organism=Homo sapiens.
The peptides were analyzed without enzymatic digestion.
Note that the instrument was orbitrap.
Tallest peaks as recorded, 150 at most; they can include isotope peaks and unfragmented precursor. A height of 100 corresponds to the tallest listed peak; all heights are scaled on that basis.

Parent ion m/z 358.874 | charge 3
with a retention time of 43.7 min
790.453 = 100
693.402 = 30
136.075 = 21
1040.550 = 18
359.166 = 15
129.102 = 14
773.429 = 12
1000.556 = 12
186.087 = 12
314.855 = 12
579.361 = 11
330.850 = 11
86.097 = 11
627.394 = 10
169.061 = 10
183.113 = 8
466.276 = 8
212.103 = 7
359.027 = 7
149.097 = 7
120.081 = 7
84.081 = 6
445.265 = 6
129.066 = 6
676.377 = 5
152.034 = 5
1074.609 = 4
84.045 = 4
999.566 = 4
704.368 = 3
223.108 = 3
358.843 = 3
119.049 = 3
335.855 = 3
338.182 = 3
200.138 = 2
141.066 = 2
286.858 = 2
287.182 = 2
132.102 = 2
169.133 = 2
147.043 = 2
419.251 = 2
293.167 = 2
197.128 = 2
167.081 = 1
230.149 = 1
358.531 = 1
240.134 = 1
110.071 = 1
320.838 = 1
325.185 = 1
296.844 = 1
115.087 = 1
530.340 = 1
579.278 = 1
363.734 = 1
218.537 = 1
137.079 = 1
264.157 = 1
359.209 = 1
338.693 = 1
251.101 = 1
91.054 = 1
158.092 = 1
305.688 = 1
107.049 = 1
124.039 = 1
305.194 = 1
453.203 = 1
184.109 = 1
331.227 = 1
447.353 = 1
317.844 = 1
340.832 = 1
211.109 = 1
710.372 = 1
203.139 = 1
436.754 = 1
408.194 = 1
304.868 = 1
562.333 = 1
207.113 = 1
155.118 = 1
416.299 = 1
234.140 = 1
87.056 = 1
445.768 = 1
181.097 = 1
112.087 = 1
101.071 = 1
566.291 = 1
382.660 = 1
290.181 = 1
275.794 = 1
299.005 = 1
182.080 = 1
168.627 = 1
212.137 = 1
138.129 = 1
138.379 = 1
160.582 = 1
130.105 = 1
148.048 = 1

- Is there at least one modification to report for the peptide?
  Nope.

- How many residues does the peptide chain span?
  The peptide has 9 residues.

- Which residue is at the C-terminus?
  Tyrosine (Y).

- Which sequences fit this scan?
  GQVPNLKRY (near certain, 99%)

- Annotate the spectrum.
  84.045 (imm Q-NH3), 84.081 (imm K-NH3), 86.097 (imm L/I), 87.056 (imm N), 101.071 (imm Q), 112.087 (imm R-NH3), 136.075 (imm Y), 137.079 (imm Y iso1), 158.092 (a2), 169.061 (b2-NH3), 169.133 (internal-VP-CO), 182.080 (y1), 184.109 (internal-PN-CO), 186.087 (b2), 197.128 (internal-VP), 212.103 (internal-PN), 264.157 (y6+++), 290.181 (y4++), 325.185 (internal-QVP), 338.182 (y2), 338.693 (y5-NH3++), 436.754 (y7-NH3++), 445.265 (y7++), 445.768 (y7++ iso1), 466.276 (y3), 562.333 (y4-NH3), 579.361 (y4), 676.377 (y5-NH3), 693.402 (y5), 773.429 (y6-NH3), 790.453 (y6), 1000.556 (y8-NH3), 1074.609 (prec)